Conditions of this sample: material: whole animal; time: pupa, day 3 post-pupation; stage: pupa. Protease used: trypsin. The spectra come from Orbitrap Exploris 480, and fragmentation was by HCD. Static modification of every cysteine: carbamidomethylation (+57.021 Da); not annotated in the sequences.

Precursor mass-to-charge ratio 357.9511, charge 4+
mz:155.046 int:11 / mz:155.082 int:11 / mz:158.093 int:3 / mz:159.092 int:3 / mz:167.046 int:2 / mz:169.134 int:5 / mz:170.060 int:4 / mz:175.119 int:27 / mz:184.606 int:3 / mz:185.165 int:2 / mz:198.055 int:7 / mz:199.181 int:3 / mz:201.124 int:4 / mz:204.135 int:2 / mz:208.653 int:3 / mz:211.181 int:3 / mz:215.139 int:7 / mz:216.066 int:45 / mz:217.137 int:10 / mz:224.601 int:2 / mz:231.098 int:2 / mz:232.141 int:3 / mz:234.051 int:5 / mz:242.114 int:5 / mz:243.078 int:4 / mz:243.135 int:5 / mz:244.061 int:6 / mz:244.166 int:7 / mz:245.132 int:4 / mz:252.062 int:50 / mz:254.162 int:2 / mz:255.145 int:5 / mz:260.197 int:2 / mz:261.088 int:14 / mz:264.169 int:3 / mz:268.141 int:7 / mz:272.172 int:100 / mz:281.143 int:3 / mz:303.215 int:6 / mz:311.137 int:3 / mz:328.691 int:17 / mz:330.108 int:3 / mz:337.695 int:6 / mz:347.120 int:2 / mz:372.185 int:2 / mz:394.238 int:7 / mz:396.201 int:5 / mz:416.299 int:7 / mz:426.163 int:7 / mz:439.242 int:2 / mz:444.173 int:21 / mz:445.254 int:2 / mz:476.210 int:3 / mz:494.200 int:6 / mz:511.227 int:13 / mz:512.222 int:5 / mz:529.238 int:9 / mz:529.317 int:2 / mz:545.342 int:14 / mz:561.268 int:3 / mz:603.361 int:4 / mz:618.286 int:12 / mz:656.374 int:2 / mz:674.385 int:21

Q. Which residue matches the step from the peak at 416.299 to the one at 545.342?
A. Measured gap 129.043 versus residue mass 129.043: a match to glutamate (E).

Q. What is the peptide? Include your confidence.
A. ERQDLIEELKR (near certain, 99%)

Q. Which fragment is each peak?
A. 175.12 is y1 | 303.22 is y2 | 416.30 is y3 | 208.65 is y3²⁺ | 545.34 is y4 | 674.39 is y5 | 337.70 is y5²⁺ | 394.24 is y6²⁺ | 529.24 is b4 | 158.09 is y1-NH3 | 264.17 is y4-H2O²⁺ | 656.37 is y5-H2O | 328.69 is y5-H2O²⁺ | 268.14 is b2-H2O | 396.20 is b3-H2O | 511.23 is b4-H2O

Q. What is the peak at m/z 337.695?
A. At m/z 337.695 the ion is y5²⁺, which denotes the last 5 residues (EELKR), charge 2+.

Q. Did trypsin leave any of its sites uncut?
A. Count: 2. Location: after R2 and K10.

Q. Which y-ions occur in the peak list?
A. y1, y2, y3, y4, y5 and y6.